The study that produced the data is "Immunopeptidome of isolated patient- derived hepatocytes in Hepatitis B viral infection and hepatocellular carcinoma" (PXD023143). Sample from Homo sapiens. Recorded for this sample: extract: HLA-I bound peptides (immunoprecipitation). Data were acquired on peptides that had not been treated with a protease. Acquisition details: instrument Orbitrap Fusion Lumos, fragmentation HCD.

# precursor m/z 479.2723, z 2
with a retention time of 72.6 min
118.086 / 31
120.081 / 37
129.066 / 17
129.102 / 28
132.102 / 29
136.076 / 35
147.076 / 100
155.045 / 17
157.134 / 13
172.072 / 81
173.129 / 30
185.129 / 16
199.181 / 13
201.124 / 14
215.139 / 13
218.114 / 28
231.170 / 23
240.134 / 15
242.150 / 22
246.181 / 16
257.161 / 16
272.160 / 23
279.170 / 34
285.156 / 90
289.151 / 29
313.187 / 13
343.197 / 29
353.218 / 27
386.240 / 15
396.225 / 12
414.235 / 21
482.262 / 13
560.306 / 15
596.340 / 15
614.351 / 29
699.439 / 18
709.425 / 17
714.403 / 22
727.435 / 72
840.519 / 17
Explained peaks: 147.08 = y2 +GA, 218.11 = y3 +A, 289.15 = y4 +A, 560.31 = y7 +TGL, 172.07 = b2 +GN, 285.16 = b3 +L, 129.07 = y2-H2O, 155.05 = b2-NH3, 482.26 = b5-NH3, 257.16 = a3, 242.15 = internal GLA, 272.16 = internal ITG, 313.19 = internal GLAA, 343.20 = internal TGLA
Candidate sequences: {"GNLITGLAAGA": "almost certain"}
Precursor error: +1.0 ppm
Explained intensity: 45%
Cleavages seen: 6 of 10
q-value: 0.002
Species: Homo sapiens
Measured neutral mass: 956.530 Da
Stretches of unproven order: G1-N2, T5-L7, G10-A11